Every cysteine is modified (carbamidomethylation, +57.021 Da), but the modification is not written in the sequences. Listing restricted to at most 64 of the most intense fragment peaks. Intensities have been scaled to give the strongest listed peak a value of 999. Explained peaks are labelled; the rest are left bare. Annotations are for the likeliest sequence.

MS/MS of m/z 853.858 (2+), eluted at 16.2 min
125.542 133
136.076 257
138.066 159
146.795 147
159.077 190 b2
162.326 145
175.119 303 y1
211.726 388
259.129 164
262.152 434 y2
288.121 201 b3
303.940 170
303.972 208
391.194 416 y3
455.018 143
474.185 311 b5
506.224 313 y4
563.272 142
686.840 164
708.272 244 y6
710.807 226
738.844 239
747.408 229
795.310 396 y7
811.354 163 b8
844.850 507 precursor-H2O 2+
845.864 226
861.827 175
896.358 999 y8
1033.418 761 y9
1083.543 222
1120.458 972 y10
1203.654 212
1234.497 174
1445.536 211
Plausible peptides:
  TGEADLSHTSSDDESR - 0.99
Modified residues: none
Explained intensity: 60%
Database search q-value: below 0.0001
Protein's organism: Mus musculus

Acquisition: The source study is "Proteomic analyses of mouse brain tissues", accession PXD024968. Material from Mus musculus was analysed. The digest was prepared with trypsin. The instrument in this experiment was Q Exactive HF; ions were fragmented by HCD.